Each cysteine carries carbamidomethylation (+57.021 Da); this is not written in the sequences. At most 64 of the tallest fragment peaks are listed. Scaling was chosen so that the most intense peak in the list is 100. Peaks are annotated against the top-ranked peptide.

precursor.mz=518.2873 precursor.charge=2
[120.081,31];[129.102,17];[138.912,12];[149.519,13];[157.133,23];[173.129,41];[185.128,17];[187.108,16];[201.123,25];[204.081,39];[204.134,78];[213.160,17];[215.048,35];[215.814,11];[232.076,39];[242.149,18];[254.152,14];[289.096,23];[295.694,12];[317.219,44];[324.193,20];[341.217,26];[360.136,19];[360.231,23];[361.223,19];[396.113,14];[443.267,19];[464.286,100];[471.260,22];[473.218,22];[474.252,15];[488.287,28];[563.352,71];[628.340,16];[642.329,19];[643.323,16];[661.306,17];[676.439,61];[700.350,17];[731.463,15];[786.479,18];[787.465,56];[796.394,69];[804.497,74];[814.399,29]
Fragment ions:
* 204.134 = y2+
* 317.219 = y3+
* 464.286 = y4+
* 563.352 = y5+
* 676.439 = y6+
* 804.497 = y7+
* 232.076 = b2+
* 360.136 = b3+
* 473.218 = b4+
* 129.102 = y1-H2O+
* 187.108 = y2-NH3+
* 787.465 = y7-NH3+
* 474.252 = y8-NH3++
* 204.081 = a2+
* 213.160 = LV internal
* 242.149 = QL internal
* 289.096 = CQ internal
* 341.217 = QLV internal
* 360.231 = LVF internal
* 488.287 = QLVF internal
* 120.081 = imm F
Best hit: ACQLVFIGK
Confidence in the match: 99%
Modified residues: only the fixed ones
Calculated mass: 1034.5583 Da
Precursor mass error: +1.7 ppm
Intensity explained: 61%
Backbone bonds with an ion: 6 of 8
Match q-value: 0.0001
Precursor neutral mass: 1034.560 Da
Order taken from the database: A1-C2, G8-K9

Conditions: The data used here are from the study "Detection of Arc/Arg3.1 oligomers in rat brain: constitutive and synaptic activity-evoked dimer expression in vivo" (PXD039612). This one is from Rattus norvegicus. Proteins were cut into peptides with trypsin. Precursors were fragmented using HCD; instrument: Orbitrap Exploris 480.